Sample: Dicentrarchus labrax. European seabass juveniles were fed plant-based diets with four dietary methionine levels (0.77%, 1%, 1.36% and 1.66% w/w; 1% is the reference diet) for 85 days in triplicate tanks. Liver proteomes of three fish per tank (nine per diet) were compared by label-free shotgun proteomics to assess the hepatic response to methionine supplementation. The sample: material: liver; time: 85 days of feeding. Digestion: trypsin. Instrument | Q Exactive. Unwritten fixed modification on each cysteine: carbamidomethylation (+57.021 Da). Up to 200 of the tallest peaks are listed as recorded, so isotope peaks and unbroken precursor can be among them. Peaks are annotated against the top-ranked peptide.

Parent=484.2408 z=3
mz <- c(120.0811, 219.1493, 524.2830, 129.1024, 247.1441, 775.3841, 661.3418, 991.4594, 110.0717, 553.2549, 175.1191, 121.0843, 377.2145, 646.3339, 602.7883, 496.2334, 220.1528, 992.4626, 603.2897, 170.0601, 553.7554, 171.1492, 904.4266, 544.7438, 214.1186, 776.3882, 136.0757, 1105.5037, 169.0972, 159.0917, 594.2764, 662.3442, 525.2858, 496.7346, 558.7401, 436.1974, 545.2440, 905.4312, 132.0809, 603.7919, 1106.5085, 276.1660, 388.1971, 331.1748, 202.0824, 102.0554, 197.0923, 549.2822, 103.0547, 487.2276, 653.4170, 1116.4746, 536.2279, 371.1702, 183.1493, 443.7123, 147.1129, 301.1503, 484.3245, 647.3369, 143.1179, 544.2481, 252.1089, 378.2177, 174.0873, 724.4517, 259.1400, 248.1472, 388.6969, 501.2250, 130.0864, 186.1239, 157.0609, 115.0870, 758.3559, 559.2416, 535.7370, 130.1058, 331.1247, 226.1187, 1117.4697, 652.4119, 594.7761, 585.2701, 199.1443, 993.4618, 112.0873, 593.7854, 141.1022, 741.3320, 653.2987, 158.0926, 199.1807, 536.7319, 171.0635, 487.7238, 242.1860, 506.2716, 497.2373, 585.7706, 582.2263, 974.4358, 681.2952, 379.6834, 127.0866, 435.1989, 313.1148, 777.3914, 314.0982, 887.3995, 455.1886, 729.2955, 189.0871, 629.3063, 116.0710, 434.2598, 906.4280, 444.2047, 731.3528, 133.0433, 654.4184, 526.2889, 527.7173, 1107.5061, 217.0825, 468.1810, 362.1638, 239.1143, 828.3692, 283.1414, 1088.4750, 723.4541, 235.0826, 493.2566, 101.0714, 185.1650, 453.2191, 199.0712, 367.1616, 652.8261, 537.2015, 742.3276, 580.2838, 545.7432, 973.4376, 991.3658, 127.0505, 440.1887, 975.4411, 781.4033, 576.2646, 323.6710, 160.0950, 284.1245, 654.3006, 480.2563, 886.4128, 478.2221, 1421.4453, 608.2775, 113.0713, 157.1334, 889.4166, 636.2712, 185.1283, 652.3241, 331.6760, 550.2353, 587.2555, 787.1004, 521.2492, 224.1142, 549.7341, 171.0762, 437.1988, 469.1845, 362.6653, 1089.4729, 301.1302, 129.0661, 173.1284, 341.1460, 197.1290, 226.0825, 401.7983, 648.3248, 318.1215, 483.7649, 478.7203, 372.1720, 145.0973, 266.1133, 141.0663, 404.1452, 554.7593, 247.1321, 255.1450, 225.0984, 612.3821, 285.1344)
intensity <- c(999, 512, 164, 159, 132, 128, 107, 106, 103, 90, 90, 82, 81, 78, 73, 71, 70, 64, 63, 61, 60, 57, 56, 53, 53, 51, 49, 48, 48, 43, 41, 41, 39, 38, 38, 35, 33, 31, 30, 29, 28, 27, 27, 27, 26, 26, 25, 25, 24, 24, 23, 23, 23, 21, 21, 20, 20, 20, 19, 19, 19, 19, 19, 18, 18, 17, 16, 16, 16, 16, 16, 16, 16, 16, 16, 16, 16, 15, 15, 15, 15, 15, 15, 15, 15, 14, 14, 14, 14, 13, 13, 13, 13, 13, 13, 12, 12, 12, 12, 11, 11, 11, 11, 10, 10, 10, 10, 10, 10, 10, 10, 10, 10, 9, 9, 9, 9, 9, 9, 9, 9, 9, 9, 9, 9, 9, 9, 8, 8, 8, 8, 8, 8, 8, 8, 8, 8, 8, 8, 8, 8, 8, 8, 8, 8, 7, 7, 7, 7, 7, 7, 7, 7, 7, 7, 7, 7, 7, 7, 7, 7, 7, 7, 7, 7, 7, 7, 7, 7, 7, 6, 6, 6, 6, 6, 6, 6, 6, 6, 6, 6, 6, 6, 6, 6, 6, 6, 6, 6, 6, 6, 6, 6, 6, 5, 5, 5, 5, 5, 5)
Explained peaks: y1 +R = 175.1191, y2 +T = 276.1660, y3 +T = 377.2145, y4 +F = 524.2830, y5 +H = 661.3418, y5(2+) = 331.1748, y6 +N = 775.3841, y6(2+) = 388.1971, y7 +E = 904.4266, y8 +S = 991.4594, y8(2+) = 496.2334, y9 +N = 1105.5037, y9(2+) = 553.2549, y10(2+) +V = 602.7883, y11(2+) +V = 652.3241, b2 +FV = 247.1441, y1-17 = 158.0926, y2-17 = 259.1400, y4-18 = 506.2716, y6-17 = 758.3559, y6-17(2+) = 379.6834, y7-18 = 886.4128, y7-17 = 887.3995, y7-18(2+) = 443.7123, y7-17(2+) = 444.2047, y8-17 = 974.4358, y8-18(2+) = 487.2276, y9-17 = 1088.4750, y9-18(2+) = 544.2481, y9-17(2+) = 544.7438, y10-18(2+) = 593.7854, y10-17(2+) = 594.2764, a2 = 219.1493, VV-28 internal = 171.1492, NS-28 internal = 174.0873, VN-28 internal = 186.1239, SE-28 internal = 189.0871, SE-18 internal = 199.0712, VV internal = 199.1443, NS internal = 202.0824, VN internal = 214.1186, SE internal = 217.0825, NH-28 internal = 224.1142, NH internal = 252.1089, VNS-18 internal = 283.1414, HF internal = 285.1344, VNS internal = 301.1503, NSE-18 internal = 313.1148, NSE internal = 331.1247, SENH internal = 468.1810, immonium E = 102.0554, immonium H = 110.0717, immonium R-17 = 112.0873, immonium F = 120.0811, immonium F isotope = 121.0843, a2 isotope = 220.1528, b2 isotope = 248.1472, y5(2+) isotope = 331.6760, y3 isotope = 378.2177, y6(2+) isotope = 388.6969, y8(2+) isotope = 496.7346, y8(2+) 2nd isotope = 497.2373, y4 isotope = 525.2858, y4 2nd isotope = 526.2889, y9-17(2+) isotope = 545.2440, y9-17(2+) 2nd isotope = 545.7432, y9(2+) isotope = 553.7554, y10-17(2+) isotope = 594.7761, y10(2+) isotope = 603.2897, y10(2+) 2nd isotope = 603.7919, y11(2+) isotope = 652.8261, y5 isotope = 662.3442, y6 isotope = 776.3882, y6 2nd isotope = 777.3914, y7 isotope = 905.4312, y7 2nd isotope = 906.4280, y8-17 isotope = 975.4411, y8 isotope = 992.4626, y8 2nd isotope = 993.4618, y9-17 isotope = 1089.4729, y9 isotope = 1106.5085, y9 2nd isotope = 1107.5061
First choice: FVVNSENHFTTR 99%
PTMs: none | Intensity explained: 72% | Cleavages seen: 11 of 11 | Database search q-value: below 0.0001 | Taxon: Dicentrarchus labrax | Observed mass: 1449.701 Da | Order not fixed by the main ion series: none